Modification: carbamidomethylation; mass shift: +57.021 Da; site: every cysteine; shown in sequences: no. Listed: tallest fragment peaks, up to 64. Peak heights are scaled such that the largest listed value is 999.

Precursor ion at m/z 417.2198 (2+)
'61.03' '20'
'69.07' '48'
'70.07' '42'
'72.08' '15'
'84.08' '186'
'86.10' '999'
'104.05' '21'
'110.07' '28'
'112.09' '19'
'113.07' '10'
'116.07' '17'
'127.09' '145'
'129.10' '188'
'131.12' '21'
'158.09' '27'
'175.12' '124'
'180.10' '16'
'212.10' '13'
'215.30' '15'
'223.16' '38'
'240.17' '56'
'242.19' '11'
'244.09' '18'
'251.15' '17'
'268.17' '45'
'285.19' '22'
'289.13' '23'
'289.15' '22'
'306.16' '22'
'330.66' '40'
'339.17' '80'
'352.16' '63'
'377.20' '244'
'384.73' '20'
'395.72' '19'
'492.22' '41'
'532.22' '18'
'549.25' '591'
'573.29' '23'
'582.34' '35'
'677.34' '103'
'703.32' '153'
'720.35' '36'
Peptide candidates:
  [Carbamyl]-IKGDAMR (0.60)
  IK[Carbamyl]GDAMR (0.25)
The site of the modification is ambiguous.
Protein match: ATP synthase subunit b (atpF, A0A0S4KST1)
Position in protein: 107-113
Species: Candidatus Nitrospira
Precursor neutral mass: 832.425 Da
Peak assignments, taking the likeliest candidate: imm K-NH3 = 84.08; imm L/I = 86.10; imm M = 104.05; imm R-NH3 = 112.09; a1 = 129.10; y1-NH3 = 158.09; y1 = 175.12; int GDA = 244.09; b2-NH3 = 268.17; b2 = 285.19; y2-NH3 = 289.13; y2 = 306.16; y6-NH3 2+ = 330.66; y6 2+ = 339.17; y3 = 377.20; y4 = 492.22; y5-NH3 = 532.22; y5 = 549.25; y6 = 677.34

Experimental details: Derived from Candidatus Nitrospira inopinata. Digestion of the proteins employed trypsin. The measurements used Q Exactive HF as the mass spectrometer and HCD for fragmentation.